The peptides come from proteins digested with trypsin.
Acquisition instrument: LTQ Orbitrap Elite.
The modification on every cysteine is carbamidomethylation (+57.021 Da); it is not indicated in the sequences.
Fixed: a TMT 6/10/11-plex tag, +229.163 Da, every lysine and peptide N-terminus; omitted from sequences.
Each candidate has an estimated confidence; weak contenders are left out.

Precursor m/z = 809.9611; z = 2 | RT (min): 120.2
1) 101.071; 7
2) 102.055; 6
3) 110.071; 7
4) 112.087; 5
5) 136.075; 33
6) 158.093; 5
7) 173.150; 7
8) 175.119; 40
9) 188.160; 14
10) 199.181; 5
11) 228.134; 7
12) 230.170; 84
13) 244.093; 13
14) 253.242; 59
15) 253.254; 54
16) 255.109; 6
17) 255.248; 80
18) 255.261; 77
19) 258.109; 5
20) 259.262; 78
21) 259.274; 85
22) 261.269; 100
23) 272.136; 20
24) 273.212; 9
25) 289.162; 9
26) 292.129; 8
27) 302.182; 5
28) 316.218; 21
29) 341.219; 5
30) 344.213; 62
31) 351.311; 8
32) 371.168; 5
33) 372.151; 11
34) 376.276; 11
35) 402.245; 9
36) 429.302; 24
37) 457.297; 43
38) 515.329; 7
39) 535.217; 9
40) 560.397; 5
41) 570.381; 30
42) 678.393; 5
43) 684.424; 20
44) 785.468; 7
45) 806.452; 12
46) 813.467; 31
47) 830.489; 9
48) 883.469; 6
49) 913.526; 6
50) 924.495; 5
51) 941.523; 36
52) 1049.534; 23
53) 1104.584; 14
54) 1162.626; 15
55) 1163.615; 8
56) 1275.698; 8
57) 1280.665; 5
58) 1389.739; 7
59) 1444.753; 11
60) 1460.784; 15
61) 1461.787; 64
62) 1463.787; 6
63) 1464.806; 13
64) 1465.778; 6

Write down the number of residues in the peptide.
11 amino acid residues.

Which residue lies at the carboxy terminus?
Arginine, written R.

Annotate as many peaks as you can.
[(175.119, "y1+"), (289.162, "y2+"), (402.245, "y3+"), (515.329, "y4+"), (678.393, "y5+"), (806.452, "y6+"), (1049.534, "y8+"), (1162.626, "y9+"), (1275.698, "y10+"), (344.213, "b1+"), (457.297, "b2+"), (570.381, "b3+"), (684.424, "b4+"), (813.467, "b5+"), (941.523, "b6+"), (1104.584, "b7+"), (158.093, "y1-NH3+"), (272.136, "y2-NH3+"), (924.495, "b6-NH3+"), (316.218, "a1+"), (429.302, "a2+"), (785.468, "a5+"), (913.526, "a6+"), (341.219, "int. IIN"), (372.151, "int. NEQ"), (535.217, "int. NEQY"), (101.071, "Q immonium"), (102.055, "E immonium"), (112.087, "R-NH3 immonium"), (136.075, "Y immonium"), (230.170, "cleaved tag")]

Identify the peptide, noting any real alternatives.
NIINEQYILNR [secure, 99%]